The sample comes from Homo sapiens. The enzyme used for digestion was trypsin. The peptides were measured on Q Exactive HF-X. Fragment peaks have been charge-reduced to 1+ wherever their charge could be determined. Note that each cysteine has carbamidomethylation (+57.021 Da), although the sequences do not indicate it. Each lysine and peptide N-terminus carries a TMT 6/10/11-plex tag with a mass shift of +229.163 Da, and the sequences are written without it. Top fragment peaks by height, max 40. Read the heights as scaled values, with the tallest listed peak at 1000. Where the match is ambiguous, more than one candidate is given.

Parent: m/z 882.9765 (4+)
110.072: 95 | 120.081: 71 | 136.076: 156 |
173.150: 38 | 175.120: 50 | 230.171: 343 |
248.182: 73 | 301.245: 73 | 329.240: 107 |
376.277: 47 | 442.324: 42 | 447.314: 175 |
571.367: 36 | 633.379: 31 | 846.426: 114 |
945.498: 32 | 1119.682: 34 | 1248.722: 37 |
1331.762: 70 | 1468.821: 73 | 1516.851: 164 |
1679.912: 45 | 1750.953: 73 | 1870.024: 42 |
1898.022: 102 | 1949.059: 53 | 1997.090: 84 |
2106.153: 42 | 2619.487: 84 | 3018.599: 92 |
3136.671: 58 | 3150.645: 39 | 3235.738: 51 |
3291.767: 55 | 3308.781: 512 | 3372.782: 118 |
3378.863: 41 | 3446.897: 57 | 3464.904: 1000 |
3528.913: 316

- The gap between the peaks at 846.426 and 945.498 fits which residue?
  The residue mass of valine (V) is 99.068, which matches the gap of 99.072.

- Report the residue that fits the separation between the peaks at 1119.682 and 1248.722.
  Taking the difference yields 129.040, in agreement with glutamate (E), residue mass 129.043.

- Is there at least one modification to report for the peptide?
  Yes (oxidation on M15).

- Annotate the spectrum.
  230.171 whole tag | 3528.913 parent | 447.314 y2 | 1516.851 b9 | 136.076 imm Y | 846.426 b5 | 329.240 b1 | 1898.022 b12 | 110.072 imm H | 3018.599 b20-64 | 2619.487 y17-64 | 1997.090 b13 | 301.245 a1 | 1468.821 y9-64 | 1750.953 b11 | 120.081 imm F | 1331.762 y8-64 | 3136.671 y21-64 | 1949.059 y13-64 | 376.277 y1 | 1679.912 b10 | 1870.024 a12 | 442.324 b2 | 1248.722 y7 | 571.367 b3 | 1119.682 y6 | 945.498 b6 | 633.379 y4

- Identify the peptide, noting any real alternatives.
  * VIECDVVKDYAFVHM(+15.99)EKEADAK | confident